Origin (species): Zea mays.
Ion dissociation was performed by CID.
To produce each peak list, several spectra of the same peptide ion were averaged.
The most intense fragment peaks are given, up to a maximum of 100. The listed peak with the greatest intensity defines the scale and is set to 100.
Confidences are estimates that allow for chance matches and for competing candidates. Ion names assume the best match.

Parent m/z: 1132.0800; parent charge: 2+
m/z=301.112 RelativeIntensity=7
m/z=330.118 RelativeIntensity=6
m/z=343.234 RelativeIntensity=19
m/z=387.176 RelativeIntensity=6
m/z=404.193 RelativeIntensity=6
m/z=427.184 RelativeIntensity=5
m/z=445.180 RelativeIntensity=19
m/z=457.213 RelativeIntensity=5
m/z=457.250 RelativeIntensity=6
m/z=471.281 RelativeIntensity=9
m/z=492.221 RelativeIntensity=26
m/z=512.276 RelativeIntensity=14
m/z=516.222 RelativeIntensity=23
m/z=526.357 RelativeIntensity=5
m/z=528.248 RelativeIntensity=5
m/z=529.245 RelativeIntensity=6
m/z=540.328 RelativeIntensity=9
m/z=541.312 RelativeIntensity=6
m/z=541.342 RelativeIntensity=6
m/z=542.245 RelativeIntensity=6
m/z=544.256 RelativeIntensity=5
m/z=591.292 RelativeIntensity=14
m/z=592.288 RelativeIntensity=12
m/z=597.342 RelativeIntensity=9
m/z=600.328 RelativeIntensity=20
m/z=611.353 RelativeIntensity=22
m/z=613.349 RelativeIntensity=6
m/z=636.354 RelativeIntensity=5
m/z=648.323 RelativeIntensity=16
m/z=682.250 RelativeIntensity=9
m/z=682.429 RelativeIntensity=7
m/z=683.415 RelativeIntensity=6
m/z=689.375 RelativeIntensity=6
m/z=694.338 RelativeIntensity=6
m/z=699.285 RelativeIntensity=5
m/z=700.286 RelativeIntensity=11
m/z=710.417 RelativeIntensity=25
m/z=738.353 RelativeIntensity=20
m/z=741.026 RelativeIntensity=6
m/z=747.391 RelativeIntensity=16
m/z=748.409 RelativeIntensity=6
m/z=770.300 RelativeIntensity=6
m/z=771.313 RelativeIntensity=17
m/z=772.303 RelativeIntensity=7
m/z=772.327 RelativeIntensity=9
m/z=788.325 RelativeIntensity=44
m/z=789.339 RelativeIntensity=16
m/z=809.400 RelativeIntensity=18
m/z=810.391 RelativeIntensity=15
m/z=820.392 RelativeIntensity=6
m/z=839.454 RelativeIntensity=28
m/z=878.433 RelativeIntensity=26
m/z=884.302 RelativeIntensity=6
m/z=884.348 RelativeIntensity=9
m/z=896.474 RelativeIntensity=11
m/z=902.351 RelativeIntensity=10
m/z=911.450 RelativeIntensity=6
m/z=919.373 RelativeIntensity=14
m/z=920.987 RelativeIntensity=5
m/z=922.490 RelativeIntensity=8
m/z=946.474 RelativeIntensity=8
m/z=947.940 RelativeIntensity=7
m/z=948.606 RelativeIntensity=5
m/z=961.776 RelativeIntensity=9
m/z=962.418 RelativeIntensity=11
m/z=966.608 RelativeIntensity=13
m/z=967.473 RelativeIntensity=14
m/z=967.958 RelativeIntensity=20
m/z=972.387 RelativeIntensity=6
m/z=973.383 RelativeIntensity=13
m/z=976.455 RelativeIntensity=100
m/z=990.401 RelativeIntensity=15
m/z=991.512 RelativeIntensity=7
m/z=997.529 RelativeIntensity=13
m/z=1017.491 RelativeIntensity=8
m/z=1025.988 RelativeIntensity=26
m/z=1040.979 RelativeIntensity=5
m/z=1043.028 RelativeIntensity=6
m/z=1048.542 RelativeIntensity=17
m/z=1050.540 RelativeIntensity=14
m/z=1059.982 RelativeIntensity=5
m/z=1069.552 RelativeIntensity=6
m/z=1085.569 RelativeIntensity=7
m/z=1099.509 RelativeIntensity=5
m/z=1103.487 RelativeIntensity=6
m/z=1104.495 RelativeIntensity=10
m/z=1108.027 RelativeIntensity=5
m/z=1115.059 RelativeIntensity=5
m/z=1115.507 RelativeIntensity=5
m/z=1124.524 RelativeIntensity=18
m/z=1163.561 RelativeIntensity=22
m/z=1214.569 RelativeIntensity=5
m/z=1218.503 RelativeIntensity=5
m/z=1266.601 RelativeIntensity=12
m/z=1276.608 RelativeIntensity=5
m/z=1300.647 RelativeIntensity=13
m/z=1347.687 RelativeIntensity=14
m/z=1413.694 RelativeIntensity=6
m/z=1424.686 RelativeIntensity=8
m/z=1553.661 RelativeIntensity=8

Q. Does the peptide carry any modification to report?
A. Nope.

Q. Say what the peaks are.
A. 492.221 y4, 591.292 y5, 738.353 y6, 809.400 y7, 922.490 y8, 1050.540 y9, 1266.601 y11, 1424.686 y13, 1553.661 y14, 976.455 y18^2+, 1025.988 y19^2+, 540.328 b5, 611.353 b6, 710.417 b7, 839.454 b8, 896.474 b9, 997.529 b10, 967.473 y18-H2O^2+, 967.958 y18-NH3^2+, 1017.491 y19-NH3^2+, 682.429 a7, 445.180 internal VEES, 528.248 internal PMAVE, 810.391 y7 isotope

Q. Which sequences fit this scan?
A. IVVPMAVEGTSEQLAFVEESK (prob. 99%)